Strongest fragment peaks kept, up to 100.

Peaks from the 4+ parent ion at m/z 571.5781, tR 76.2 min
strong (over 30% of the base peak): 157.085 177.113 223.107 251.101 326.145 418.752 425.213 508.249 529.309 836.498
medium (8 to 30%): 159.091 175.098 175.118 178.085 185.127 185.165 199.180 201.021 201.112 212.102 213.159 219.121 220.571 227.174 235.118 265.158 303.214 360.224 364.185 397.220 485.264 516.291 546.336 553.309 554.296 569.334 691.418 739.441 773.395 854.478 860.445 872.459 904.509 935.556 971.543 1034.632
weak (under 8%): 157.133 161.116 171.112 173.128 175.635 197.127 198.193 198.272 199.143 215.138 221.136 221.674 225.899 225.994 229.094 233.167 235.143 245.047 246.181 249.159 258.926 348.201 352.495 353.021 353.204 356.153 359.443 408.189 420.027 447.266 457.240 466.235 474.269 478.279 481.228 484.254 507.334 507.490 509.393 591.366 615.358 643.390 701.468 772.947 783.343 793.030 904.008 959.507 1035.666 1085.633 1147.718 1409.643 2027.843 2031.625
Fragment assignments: 175.118 y1 | 223.107 a2 | 251.101 b2 | 265.158 y4^2 | 303.214 y2 | 348.201 internal PHI | 364.185 b3 | 418.752 y7^2 | 447.266 internal PHIV | 529.309 y4 | 546.336 internal PHIVV | 643.390 internal PHIVVP | 691.418 y12^2 | 739.441 y6 | 772.947 y13^2 | 836.498 y7 | 854.478 y14^2 | 904.008 y15^2 | 935.556 y8 | 1034.632 y9 | 1147.718 y10
Proposed peptide: SYLLVYYPHIVVPPLPEKR, 99%
Modifications: none
Molecular formula: C112H171N25O26
Calculated monoisotopic mass: 2282.2827 Da
Bond coverage: 14 of 18
Taxon: Homo sapiens
Measured neutral mass: 2282.283 Da

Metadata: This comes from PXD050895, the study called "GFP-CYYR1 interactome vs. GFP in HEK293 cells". The biological source of the sample is Homo sapiens. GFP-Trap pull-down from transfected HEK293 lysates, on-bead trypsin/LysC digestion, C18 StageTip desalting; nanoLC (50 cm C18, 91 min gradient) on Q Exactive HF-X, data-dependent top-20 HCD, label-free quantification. Recorded for this sample: strain: HEK293; material: cell lysate; extract: GFP-Trap affinity pull-down. The digestion used trypsin. How were the spectra acquired? On Q Exactive HF-X, using HCD.